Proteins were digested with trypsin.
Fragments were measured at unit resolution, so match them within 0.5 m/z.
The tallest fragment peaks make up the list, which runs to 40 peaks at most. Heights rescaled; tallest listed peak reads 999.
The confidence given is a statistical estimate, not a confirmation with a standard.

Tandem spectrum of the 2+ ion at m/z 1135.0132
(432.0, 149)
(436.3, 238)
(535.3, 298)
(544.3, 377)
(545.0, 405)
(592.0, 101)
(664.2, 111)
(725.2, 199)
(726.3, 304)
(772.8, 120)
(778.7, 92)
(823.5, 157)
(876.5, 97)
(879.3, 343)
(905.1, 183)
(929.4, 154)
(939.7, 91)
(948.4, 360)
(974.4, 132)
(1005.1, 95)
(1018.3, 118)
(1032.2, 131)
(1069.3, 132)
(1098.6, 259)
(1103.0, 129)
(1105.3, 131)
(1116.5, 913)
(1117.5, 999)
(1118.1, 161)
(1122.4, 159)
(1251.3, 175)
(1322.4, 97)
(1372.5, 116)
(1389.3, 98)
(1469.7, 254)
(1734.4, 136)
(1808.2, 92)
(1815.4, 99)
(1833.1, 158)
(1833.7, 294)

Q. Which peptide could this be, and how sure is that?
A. (ac)-AM(ox)LSGPGQFAENETNEVNFR, 85%

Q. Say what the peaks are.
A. [(436.3, "y3"), (535.3, "y4"), (664.2, "y5"), (726.3, "y12-H2O^2+"), (876.5, "y15^2+"), (879.3, "y7"), (905.1, "y16^2+"), (929.4, "b9-H2O"), (948.4, "y17^2+"), (1005.1, "y18^2+"), (1018.3, "b10"), (1069.3, "y19-H2O^2+"), (1105.3, "y9-NH3"), (1122.4, "y9"), (1251.3, "y10"), (1322.4, "y11"), (1372.5, "b13-H2O"), (1469.7, "y12"), (1833.7, "b17")]

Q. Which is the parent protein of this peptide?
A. Elongin-C (ELOC, Q15369), residues 44 to 63.

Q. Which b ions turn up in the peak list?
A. b10 and b17.

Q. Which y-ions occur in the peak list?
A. y3, y4, y5, y7, y9, y10, y11, y12, y15, y16, y17 and y18.

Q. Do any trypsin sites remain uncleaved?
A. No site was missed.